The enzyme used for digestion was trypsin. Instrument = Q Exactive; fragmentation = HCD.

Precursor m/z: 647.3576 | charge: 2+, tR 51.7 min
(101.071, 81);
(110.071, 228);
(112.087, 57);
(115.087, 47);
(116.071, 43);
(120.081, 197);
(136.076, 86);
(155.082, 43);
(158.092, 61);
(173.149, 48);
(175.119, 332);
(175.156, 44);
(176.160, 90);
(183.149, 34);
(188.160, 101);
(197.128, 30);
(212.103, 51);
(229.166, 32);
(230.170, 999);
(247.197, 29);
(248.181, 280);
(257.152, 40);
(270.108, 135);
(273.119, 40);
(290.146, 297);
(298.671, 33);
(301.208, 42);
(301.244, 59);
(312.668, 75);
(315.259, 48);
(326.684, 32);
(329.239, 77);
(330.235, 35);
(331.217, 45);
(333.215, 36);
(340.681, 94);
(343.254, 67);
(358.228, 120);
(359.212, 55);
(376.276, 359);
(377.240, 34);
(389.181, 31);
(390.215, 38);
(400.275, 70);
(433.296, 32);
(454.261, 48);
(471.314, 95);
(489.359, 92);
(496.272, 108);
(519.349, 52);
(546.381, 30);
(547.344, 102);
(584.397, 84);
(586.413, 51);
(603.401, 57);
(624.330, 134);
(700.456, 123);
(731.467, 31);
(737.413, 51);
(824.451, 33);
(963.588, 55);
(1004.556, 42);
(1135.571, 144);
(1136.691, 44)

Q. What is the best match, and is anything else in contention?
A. [TMT6plex]-QILFSADDR - 0.90

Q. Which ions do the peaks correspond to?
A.
175.119: y1
290.146: y2
358.228: b1
471.314: b2
584.397: b3
731.467: b4
1004.556: b7
158.092: y1-17
273.119: y2-17
330.235: a1
101.071: immonium Q
112.087: immonium R-17
120.081: immonium F
230.170: cleaved tag

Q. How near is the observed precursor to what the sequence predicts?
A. Against the calculated m/z of 647.3537, the error is +6.1 ppm.

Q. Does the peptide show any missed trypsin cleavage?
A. None were missed.